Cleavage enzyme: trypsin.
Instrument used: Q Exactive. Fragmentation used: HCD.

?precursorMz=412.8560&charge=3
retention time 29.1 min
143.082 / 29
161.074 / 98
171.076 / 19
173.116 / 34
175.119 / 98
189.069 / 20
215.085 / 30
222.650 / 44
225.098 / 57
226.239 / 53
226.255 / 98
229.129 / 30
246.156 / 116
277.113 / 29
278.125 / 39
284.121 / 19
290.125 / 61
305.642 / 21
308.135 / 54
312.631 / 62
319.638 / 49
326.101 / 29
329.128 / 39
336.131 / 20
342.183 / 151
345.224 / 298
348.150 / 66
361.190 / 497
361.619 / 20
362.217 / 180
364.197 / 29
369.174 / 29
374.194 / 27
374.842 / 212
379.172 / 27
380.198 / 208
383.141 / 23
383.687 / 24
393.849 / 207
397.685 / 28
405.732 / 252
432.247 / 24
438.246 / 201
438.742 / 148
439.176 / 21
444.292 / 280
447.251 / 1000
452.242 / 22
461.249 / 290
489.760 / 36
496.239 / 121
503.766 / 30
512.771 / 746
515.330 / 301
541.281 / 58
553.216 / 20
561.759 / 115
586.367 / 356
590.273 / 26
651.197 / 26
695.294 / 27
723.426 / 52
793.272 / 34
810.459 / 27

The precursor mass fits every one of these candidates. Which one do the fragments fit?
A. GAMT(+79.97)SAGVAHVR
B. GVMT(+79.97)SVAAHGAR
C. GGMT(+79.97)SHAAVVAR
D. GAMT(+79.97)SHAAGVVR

C: GGMT(+79.97)SHAAVVAR.

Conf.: 98%
Ion assignments: 143.082 int AA, 161.074 int GM-CO, 173.116 y3++, 175.119 y1, 189.069 int GM, 222.650 y4++, 225.098 int SH, 229.129 y2-NH3, 246.156 y2, 277.113 b6-H3PO4++, 312.631 b7-H3PO4++, 326.101 b6++, 329.128 b4-H3PO4, 345.224 y3, 348.150 b8-H3PO4++, 361.619 b7++, 362.217 y7++, 374.842 y10+++, 380.198 precursor-H3PO4+++, 393.849 y11+++, 397.685 b9-H3PO4++, 405.732 y8++, 444.292 y4, 447.251 y9-H3PO4++, 496.239 y9++, 512.771 y10-H3PO4++, 515.330 y5, 541.281 y11-H3PO4++, 553.216 b6-H3PO4, 561.759 y10++, 586.367 y6, 590.273 y11++, 651.197 b6, 695.294 b8-H3PO4, 723.426 y7, 793.272 b8, 810.459 y8